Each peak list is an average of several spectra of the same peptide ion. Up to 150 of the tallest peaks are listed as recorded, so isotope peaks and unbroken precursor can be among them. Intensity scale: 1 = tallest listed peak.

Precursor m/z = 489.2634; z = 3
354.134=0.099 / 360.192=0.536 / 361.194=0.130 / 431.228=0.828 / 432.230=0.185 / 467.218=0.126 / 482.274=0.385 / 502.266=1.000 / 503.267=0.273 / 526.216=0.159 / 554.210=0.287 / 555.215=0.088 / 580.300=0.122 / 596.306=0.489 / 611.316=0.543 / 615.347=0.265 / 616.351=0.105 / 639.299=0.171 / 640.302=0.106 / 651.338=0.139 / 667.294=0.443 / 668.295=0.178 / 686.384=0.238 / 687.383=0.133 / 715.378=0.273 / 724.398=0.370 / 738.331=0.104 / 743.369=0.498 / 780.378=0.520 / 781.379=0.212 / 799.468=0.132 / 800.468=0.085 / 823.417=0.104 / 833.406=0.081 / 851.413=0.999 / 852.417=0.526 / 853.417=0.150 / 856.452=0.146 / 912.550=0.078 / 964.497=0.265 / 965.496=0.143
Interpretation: AETDHLLALAAGAGR (confident)
Theoretical neutral mass: 1464.7685 Da; Explained intensity: 74%; Order taken from the database: A1-H5, G12-R15
Annotated peaks: 360.192 [y4], 431.228 [y5], 502.266 [y6], 615.347 [y7], 686.384 [y8], 799.468 [y9], 912.550 [y10], 554.210 [b5], 667.294 [b6], 780.378 [b7], 851.413 [b8], 964.497 [b9], 833.406 [b8-H2O], 526.216 [a5], 639.299 [a6], 823.417 [a8], 354.134 [int(TDH)], 467.218 [int(TDHL)], 361.194 [y4 isotope], 432.230 [y5 isotope], 503.267 [y6 isotope], 555.215 [b5 isotope], 616.351 [y7 isotope], 640.302 [a6 isotope], 668.295 [b6 isotope], 687.383 [y8 isotope], 781.379 [b7 isotope], 800.468 [y9 isotope], 852.417 [b8 isotope], 853.417 [b8 2nd isotope], 965.496 [b9 isotope]

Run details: The sample was prepared from Zea mays. The spectra were recorded with CID fragmentation.